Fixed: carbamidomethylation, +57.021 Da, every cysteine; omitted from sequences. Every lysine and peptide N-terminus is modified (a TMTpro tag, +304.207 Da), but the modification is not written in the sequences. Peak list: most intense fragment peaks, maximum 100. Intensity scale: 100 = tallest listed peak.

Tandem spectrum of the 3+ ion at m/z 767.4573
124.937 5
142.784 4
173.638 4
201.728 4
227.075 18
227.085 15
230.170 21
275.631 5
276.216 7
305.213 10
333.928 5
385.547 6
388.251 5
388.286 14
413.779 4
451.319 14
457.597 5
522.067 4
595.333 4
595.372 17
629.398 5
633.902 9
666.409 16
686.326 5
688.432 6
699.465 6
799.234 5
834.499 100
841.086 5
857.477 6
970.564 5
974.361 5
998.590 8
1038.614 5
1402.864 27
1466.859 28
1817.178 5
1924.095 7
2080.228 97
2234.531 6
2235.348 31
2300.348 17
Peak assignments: {"tag ion": 305.213, "y1": 451.319, "y3": 595.372, "y7++": 633.902, "y4": 666.409, "y6": 834.499, "b5-CH4SO": 857.477, "b6-CH4SO": 970.564, "b7-CH4SO": 1402.864, "b7": 1466.859, "precursor": 2300.348}
Matches:
1) M(+15.99)QLNNLKPAAGSK | 90%
Formula: C82[13C]21H177N21[15N]6O28S
Calculated monoisotopic mass: 2299.3504 Da
Precursor mass error: -0.1 ppm
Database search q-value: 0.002
Neutral mass: 2299.350 Da
Residues whose order the peaks leave open: M1-L6, P8-A9, G11-S12

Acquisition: Enzymatic digestion was performed using trypsin. Tandem mass spectra were obtained on Orbitrap Exploris 480. Fragment peaks have been charge-reduced to 1+ wherever their charge could be determined.